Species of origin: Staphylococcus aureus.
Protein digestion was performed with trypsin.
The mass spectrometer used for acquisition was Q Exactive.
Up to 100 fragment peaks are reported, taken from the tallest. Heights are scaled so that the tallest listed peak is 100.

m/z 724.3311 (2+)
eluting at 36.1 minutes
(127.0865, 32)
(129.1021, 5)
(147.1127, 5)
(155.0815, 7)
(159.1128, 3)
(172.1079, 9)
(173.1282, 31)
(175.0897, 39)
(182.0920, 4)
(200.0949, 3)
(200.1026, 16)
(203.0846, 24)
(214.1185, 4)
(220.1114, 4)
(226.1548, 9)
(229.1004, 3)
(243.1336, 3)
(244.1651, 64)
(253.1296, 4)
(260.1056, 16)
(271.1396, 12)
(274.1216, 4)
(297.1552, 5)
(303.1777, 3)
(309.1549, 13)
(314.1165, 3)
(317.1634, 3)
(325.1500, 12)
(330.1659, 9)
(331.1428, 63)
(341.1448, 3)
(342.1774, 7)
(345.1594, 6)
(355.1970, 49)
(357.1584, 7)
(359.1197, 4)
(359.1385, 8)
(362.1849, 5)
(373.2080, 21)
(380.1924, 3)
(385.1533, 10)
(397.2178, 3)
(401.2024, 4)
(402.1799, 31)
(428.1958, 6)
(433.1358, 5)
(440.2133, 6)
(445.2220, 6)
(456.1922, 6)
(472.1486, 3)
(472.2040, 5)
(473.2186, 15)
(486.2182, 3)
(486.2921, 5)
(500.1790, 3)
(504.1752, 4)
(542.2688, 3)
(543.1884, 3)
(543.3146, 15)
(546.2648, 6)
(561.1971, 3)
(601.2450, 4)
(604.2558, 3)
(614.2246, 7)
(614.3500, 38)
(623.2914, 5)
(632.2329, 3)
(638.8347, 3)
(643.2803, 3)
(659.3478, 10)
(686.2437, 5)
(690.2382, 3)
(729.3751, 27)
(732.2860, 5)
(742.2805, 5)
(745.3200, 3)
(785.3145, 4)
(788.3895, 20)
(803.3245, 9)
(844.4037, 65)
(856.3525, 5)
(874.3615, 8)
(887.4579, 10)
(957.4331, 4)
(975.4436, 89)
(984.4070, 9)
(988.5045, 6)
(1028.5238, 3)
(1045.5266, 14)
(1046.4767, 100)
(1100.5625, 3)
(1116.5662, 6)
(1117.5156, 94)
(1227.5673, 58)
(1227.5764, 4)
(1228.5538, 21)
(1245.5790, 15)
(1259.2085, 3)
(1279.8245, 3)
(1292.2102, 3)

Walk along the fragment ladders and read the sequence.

Precursor m/z = 724.3311, charge = 2+, neutral mass = 1446.648 Da.

y-ion series, C-terminus onward, starting at 19.018 (water plus a proton):
y1 147.1127: +128.0949 = K
y2 244.1651: +97.0524 = P
y3 373.2080: +129.0429 = E
y4 486.2921: +113.0841 = L/I
y5 543.3146: +57.0225 = G
y6 614.3500: +71.0354 = A
y7 729.3751: +115.0251 = D
y8 844.4037: +115.0286 = D
y9 975.4436: +131.0399 = M
y10 1046.4767: +71.0331 = A
y11 1117.5156: +71.0389 = A
y12 1245.5790: +128.0634 = Q
Mass difference, last y ion to MH+: 202.08 = a gap that fits A + M, or C + V, or D + S, or T + T (order open)

For the b series, read from the N-terminus and start from a proton (1.007):
b2 203.0846: +202.0773 = a gap that fits A + M, or C + V, or D + S, or T + T (order open)
b3 331.1428: +128.0582 = Q
b4 402.1799: +71.0371 = A
b5 473.2186: +71.0387 = A
b6 604.2558: +131.0372 = M

These singly charged ions give only part of the sequence: [202.0773]QAAMDDAGLEPK. I and L are not distinguished.

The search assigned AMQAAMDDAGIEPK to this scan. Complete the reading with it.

AM accounts for the 202.0773 gap (calc. 202.078).
Its calculated mass is 1446.648 Da, and the precursor gives 1446.648.

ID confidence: 99%
Peaks accounted for:
- y1 +K, 147.11
- y2 +P, 244.17
- y3 +E, 373.21
- y4 +I, 486.29
- y5 +G, 543.31
- y6 +A, 614.35
- y7 +D, 729.38
- y8 +D, 844.40
- y9 +M, 975.44
- y10 +A, 1046.48
- y11 +A, 1117.52
- y12 +Q, 1245.58
- y12²⁺, 623.29
- b2 +AM, 203.08
- b3 +Q, 331.14
- b4 +A, 402.18
- b5 +A, 473.22
- b6 +M, 604.26
- y1-H2O, 129.10
- y2-H2O, 226.15
- y3-H2O, 355.20
- y9-H2O, 957.43
- y12-H2O, 1227.57
- y12-NH3, 1228.55
- b3-NH3, 314.12
- b4-NH3, 385.15
- b5-NH3, 456.19
- a2, 175.09
- a5, 445.22
- internal-QA-CO, 172.11
- internal-QA, 200.10
- internal-IE, 243.13
- internal-MQ, 260.11
- internal-QAA, 271.14
- internal-AAM, 274.12
- internal-DDAG, 359.12
- internal-AMDD, 433.14
Likely also present: SIEAGTVEINEAGR [z=2] - y3 303.18, b3 330.17, b4 401.20, y5 546.26, y6 659.35, y7 788.39, y8 887.46, y9 988.50, y10 1045.53, y11 1116.57